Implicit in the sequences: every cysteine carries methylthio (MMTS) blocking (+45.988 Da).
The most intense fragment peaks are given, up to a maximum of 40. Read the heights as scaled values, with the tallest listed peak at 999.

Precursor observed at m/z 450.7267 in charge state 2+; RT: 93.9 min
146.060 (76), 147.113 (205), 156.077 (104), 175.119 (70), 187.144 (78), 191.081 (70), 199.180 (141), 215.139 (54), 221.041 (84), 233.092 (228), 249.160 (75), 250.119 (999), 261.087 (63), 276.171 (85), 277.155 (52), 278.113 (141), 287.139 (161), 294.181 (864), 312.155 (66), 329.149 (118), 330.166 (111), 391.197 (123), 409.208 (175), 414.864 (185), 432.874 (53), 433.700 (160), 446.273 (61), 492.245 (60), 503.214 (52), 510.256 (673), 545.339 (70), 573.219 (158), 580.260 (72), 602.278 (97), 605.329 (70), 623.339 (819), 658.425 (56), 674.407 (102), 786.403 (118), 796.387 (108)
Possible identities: {"NYLTDFK": 0.99}
Elemental formula: C42H61N9O13
Calculated monoisotopic mass: 899.4389 Da
Precursor error: -0.0 ppm
Intensity explained: 67%
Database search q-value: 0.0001
Taxon: Mus musculus
Neutral mass: 899.439 Da
Explained peaks: 147.113 -> y1 | 187.144 -> internal LT-CO | 215.139 -> internal LT | 250.119 -> a2 | 261.087 -> b2-NH3 | 276.171 -> y2-H2O | 277.155 -> y2-NH3 | 278.113 -> b2 | 294.181 -> y2 | 312.155 -> internal LTD-H2O | 330.166 -> internal LTD | 391.197 -> b3 | 409.208 -> y3 | 492.245 -> b4 | 510.256 -> y4 | 605.329 -> y5-H2O | 623.339 -> y5 | 786.403 -> y6

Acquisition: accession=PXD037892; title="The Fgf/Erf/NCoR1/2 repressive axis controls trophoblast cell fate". Sample: Mus musculus. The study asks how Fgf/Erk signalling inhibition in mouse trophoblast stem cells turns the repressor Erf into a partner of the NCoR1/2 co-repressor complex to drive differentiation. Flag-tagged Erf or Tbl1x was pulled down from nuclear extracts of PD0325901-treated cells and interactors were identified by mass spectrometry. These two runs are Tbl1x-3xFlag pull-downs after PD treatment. Conditions of this sample: strain: TSGFP trophoblast stem cell line; material: trophoblast stem cells; genotype: Tbl1x-3xFlag overexpression; treatment: PD0325901; dose: 3 µM; extract: anti-FLAG co-immunoprecipitation of nuclear extract, on-bead digest; method: Orbitrap Fusion Lumos. Enzyme used for proteolysis: trypsin. Fragmentation used: HCD.